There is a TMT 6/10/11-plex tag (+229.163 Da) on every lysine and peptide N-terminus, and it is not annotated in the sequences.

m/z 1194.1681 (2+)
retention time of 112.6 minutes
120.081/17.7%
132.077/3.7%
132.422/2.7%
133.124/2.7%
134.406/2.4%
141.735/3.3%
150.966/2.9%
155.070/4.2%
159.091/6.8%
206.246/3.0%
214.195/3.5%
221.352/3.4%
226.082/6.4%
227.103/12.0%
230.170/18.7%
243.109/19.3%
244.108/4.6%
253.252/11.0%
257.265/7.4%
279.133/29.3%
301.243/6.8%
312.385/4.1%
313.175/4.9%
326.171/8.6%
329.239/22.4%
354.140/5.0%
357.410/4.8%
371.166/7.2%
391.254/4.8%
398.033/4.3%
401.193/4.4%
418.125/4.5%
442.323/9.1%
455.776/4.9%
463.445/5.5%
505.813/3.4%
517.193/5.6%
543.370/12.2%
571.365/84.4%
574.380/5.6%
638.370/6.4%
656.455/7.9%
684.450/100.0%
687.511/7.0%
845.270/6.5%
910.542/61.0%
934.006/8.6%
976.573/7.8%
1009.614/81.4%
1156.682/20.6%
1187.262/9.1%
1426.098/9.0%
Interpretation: VLELPEVFIGANQWGLIPY
Posterior probability: 90%
Molecular formula: C113[13C]4H176N23[15N]O29
Monoisotopic mass: 2386.3140 Da
Matched intensity: 75%
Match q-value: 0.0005
Organism: Pisum sativum
Termini: one end was not made by the enzyme
Order taken from the database: P5-E6, I9-I17, P18-Y19
Peaks accounted for:
120.081/17.7% immonium F
132.077/3.7% unassigned
132.422/2.7% unassigned
133.124/2.7% unassigned
134.406/2.4% unassigned
141.735/3.3% unassigned
150.966/2.9% unassigned
155.070/4.2% unassigned
159.091/6.8% immonium W
206.246/3.0% unassigned
214.195/3.5% unassigned
221.352/3.4% unassigned
226.082/6.4% unassigned
227.103/12.0% internal-PE
230.170/18.7% cleaved tag
243.109/19.3% internal-NQ
244.108/4.6% internal-WG
253.252/11.0% unassigned
257.265/7.4% unassigned
279.133/29.3% y2
301.243/6.8% a1
312.385/4.1% unassigned
313.175/4.9% unassigned
326.171/8.6% internal-PEV
329.239/22.4% b1
354.140/5.0% unassigned
357.410/4.8% unassigned
371.166/7.2% internal-GANQ
391.254/4.8% unassigned
398.033/4.3% unassigned
401.193/4.4% unassigned
418.125/4.5% unassigned
442.323/9.1% b2
455.776/4.9% unassigned
463.445/5.5% unassigned
505.813/3.4% unassigned
517.193/5.6% unassigned
543.370/12.2% a3
571.365/84.4% b3
574.380/5.6% unassigned
638.370/6.4% unassigned
656.455/7.9% a4
684.450/100.0% b4
687.511/7.0% unassigned
845.270/6.5% unassigned
910.542/61.0% b6
934.006/8.6% unassigned
976.573/7.8% unassigned
1009.614/81.4% b7
1156.682/20.6% b8
1187.262/9.1% unassigned
1426.098/9.0% unassigned

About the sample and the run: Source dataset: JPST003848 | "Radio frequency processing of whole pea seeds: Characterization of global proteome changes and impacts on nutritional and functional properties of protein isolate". Biological source: Lathyrus oleraceus subsp. oleraceus. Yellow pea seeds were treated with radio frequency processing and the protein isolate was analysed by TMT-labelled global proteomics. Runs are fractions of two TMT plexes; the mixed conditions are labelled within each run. Recorded for this sample: material: seed protein isolate. Proteolysis: trypsin. The spectra were recorded on Q Exactive.